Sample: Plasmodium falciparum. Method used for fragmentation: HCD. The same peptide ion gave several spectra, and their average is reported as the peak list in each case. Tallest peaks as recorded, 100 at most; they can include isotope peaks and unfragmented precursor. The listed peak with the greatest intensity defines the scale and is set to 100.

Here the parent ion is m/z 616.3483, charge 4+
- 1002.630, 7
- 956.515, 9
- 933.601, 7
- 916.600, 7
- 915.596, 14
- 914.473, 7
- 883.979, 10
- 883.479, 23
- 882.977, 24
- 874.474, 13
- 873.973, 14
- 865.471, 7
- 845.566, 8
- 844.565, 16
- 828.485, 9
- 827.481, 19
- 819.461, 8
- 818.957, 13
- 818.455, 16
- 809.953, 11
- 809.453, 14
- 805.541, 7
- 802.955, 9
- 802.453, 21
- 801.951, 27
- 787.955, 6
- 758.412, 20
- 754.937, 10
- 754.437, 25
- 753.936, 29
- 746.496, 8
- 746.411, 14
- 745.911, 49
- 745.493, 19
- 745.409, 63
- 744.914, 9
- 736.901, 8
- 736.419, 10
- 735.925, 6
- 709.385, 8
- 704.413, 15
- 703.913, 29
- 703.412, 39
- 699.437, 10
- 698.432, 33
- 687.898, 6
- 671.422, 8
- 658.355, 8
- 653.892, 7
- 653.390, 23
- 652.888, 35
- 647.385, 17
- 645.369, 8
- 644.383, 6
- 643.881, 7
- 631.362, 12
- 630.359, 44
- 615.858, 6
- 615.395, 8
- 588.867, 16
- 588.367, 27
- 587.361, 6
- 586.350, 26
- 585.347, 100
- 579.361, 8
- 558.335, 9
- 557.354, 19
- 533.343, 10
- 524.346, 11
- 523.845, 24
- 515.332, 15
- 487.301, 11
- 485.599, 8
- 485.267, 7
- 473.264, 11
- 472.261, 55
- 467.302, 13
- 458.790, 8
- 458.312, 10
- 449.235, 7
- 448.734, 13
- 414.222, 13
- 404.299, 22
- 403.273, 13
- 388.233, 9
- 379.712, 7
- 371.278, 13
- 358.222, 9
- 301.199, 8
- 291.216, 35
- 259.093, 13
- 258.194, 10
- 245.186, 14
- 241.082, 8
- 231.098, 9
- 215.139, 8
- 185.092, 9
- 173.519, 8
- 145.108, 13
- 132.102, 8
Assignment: [+144.1021]-NVNLLEETTEEIQK[+144.1021]EIK[+144.1021]
P(correct): 99%
Modified residues: an iTRAQ 4-plex tag on the N-terminus, an iTRAQ 4-plex tag on K14 and an iTRAQ 4-plex tag on K17 | Calculated monoisotopic mass: 2461.3641 Da
Peak labels: b4 (585.347); b3 (472.261); y9++ (703.412); y1 (291.216); y8++ (652.888); b5 (698.432); y10++ (753.936); y9++ iso1 (703.913); y7++ (588.367); b4 iso1 (586.350); y10++ iso1 (754.437); y12++ (882.977); y6++ (523.845); y8++ iso1 (653.390); y12++ iso1 (883.479); y2 (404.299); a4 (557.354); b6 (827.481); y11++ (818.455); y7++ iso1 (588.867); y3-H2O (515.332); y9++ iso2 (704.413); y5-H2O (915.596); y12-H2O++ (873.973); y11++ iso1 (818.957); tag ion (145.108); y12-H2O++ iso1 (874.474); y4++ (403.273); internal EE (259.093); y5++ (467.302); y6++ iso1 (524.346); b3 iso1 (473.264); b5 iso1 (699.437); y3 (533.343); y10++ iso2 (754.937); y12++ iso2 (883.979); internal ET (231.098); b6 iso1 (828.485); b7 (956.515); b2 (358.222); internal EE-H2O (241.082); y11++ iso2 (819.461); y5-NH3++ (458.790); y7-H2O++ (579.361); y5-H2O iso1 (916.600); y8-H2O++ (643.881); internal LLEE (485.267); y8++ iso2 (653.892); y4 (805.541); y5 (933.601); b4 iso2 (587.361); y8-H2O++ iso1 (644.383)